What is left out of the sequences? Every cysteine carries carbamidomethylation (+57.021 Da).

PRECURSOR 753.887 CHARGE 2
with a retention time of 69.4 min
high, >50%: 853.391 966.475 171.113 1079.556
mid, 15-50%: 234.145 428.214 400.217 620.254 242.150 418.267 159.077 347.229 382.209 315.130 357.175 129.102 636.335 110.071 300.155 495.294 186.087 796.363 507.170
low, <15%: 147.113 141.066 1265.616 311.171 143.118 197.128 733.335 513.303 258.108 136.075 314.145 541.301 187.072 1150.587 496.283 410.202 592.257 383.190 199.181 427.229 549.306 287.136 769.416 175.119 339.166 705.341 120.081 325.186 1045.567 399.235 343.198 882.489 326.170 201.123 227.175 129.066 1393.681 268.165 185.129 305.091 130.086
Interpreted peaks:
147.113 y_1 +K
234.145 y_2 +S
347.229 y_3 +I
418.267 y_4 +A
549.306 y_5 +M
636.335 y_6 +S
796.363 y_7 +C
853.391 y_8 +G
966.475 y_9 +L
1079.556 y_10 +I
1150.587 y_11 +A
1265.616 y_12 +N(deam)
1393.681 y_14 +GA
171.113 b_2 +LG
242.150 b_3 +A
357.175 b_4 +N(deam)
428.214 b_5 +A
541.301 b_6 +I
129.102 y_1-H2O
130.086 y_1-NH3
339.166 b_4-H2O
410.202 b_5-H2O
143.118 a_2
400.217 a_5
513.303 a_6
129.066 int GA
159.077 int AN(deam)-CO
185.129 int AI
187.072 int AN(deam)
199.181 int IL-CO
201.123 int IS
227.175 int IL
258.108 int AN(deam)A
300.155 int N(deam)AI
305.091 int GCS
315.130 int GAN(deam)A
Ranked matches:
1. LGAN(deam)AILGCSMAISK | 0.99
Molecular formula: C63H111N17O21S2
Explained intensity: 71%
Bond coverage: 14 of 14
Order not shown by the fragments: none

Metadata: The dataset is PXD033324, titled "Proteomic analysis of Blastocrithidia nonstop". The sample: organism: Blastocrithidia nonstop; strain: p57; material: cells; extract: tryptic peptides (FASP). The protein sample was treated with trypsin for digestion. The fragmentation method was HCD, and the measurements were made on LTQ Orbitrap Elite.